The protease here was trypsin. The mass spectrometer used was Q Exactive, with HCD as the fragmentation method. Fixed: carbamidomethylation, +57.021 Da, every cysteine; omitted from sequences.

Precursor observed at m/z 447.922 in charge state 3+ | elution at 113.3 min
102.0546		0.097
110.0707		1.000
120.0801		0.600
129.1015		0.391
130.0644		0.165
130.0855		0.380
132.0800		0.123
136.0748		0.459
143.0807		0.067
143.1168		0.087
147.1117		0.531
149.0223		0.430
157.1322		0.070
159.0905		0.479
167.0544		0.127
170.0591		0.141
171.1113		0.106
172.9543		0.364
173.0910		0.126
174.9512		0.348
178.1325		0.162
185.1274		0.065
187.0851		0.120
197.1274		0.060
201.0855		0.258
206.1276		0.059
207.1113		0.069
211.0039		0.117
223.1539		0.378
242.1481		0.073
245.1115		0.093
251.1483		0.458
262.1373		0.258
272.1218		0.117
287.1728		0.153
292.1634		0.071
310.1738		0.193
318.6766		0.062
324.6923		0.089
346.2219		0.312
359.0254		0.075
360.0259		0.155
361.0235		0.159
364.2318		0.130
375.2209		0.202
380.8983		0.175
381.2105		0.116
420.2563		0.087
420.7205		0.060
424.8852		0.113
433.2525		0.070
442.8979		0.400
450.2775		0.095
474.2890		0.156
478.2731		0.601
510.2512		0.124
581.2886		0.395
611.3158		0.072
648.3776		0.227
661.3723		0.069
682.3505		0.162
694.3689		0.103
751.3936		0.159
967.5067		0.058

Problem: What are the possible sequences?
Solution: HLLNIGLAEAYK (secure)

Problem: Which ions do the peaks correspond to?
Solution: {"y1": 147.1117, "y2": 310.1738, "y3": 381.2105, "y4": 510.2512, "y5": 581.2886, "y6": 694.3689, "y7": 751.3936, "b2": 251.1483, "b3": 364.2318, "b4": 478.2731, "b6": 648.3776, "b6 2+": 324.6923, "y1-H2O": 129.1015, "y1-NH3": 130.0855, "y2-H2O": 292.1634, "b3-H2O": 346.2219, "a2": 223.1539, "a4": 450.2775, "int(IG-CO)": 143.1168, "int(LA-CO)": 157.1322, "int(IG)": 171.1113, "int(AE-CO)": 173.0910, "int(LA)": 185.1274, "int(AE)": 201.0855, "int(GLA)": 242.1481, "int(AEA)": 272.1218, "imm E": 102.0546, "imm H": 110.0707, "imm Y": 136.0748}